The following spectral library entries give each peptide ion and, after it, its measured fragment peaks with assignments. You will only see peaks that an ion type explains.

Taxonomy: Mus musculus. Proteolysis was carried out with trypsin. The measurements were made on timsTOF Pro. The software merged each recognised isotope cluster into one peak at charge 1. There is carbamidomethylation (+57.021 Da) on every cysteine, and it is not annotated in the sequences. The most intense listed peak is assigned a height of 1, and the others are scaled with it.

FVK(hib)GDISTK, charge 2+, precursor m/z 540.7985
834.454=1.00 <y(7)>
620.321=0.48 <y(6)>
461.270=0.10 <b(3)>
247.143=0.07 <b(2)>
816.437=0.07 <y(7)-H2O>
448.271=0.06 <y(4)>
933.512=0.06 <y(8)>
417.734=0.06 <y(7)++>
833.442=0.05 <b(7)>
633.327=0.03 <b(5)>
531.799=0.03 <prec-H2O++>
Confidence in the match: 90%

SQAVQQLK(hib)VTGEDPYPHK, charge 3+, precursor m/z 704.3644
2111.068=1.00 <prec>
1895.991=0.50 <y(16)>
1824.950=0.20 <y(15)>
1725.878=0.19 <y(14)>
1043.475=0.10 <y(9)>
641.340=0.10 <y(5)>
942.430=0.08 <y(8)>
756.369=0.07 <y(6)>
386.204=0.05 <b(4)>
755.409=0.04 <b(7)>
1356.706=0.04 <y(11)>
1707.858=0.04 <y(14)-H2O>
381.228=0.03 <y(3)>
1469.774=0.03 <y(12)>
1597.811=0.03 <y(13)>
1142.551=0.03 <y(10)>
287.135=0.03 <b(3)>
514.258=0.03 <b(5)>
625.297=0.02 <b(6)-NH3>
1878.978=0.02 <y(16)-NH3>
1580.812=0.02 <y(13)-NH3>
738.388=0.02 <b(7)-NH3>
885.408=0.02 <y(7)>
585.331=0.02 <b(10)++>
571.782=0.01 <y(10)++>
Confidence in the match: 90%